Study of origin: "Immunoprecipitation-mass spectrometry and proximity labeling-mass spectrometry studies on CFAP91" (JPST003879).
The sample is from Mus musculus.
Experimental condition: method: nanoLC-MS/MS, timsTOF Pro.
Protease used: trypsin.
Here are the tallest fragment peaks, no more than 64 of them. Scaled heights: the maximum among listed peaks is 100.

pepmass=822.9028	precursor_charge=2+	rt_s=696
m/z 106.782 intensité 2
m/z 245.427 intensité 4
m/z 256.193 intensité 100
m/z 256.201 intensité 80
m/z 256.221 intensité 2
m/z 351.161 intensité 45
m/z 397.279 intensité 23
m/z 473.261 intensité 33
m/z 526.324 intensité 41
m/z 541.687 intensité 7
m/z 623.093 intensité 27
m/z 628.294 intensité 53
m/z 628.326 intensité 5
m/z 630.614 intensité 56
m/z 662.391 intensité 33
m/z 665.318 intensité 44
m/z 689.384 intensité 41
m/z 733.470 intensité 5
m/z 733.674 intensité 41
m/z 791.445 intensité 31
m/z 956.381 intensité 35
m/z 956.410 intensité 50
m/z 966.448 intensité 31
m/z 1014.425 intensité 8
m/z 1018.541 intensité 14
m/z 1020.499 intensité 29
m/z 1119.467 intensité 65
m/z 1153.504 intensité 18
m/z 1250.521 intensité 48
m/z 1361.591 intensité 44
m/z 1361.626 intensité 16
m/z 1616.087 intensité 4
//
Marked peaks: y8 at 956.410; y9 +Y at 1119.467; y11 +LE at 1361.626; b3 +[Carbamidomethyl]-LLL at 397.279; b4 +E at 526.324; b5 +Y at 689.384; a2 at 256.201
First choice: [Carbamidomethyl]-LLLEYTETGYEEK
Conf.: possible, 40%
Other candidates: other, possible, 60%
Observed mass: 1643.791 Da